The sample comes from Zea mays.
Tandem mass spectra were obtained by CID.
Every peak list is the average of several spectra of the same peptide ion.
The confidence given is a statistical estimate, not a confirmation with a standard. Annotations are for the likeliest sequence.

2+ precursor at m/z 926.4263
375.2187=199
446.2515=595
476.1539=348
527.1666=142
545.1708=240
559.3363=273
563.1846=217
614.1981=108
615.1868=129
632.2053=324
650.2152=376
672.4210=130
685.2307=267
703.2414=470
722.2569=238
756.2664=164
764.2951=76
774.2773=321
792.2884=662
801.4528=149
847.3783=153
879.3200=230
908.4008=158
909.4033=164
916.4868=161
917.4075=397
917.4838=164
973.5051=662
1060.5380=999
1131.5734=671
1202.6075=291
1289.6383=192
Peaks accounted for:
375.2187,y3
446.2515,y4
559.3363,y5
672.4210,y6
801.4528,y7
916.4868,y8
973.5051,y9
1060.5380,y10
1131.5734,y11
1202.6075,y12
1289.6383,y13
847.3783,y17²⁺
476.1539,b5
563.1846,b6
650.2152,b7
792.2884,b9
879.3200,b10
545.1708,b6-H2O
632.2053,b7-H2O
703.2414,b8-H2O
774.2773,b9-H2O
764.2951,a9
917.4075,p-H2O²⁺
917.4838,y8 M+1
Likeliest peptide: ASSDDSSAASGDELIADLK
Estimated confidence: 0.99
Elemental formula: C74H122N20O35
Theoretical neutral mass: 1850.8381 Da
Residues the ladder does not order: A1-S2, S3-D5, D17-K19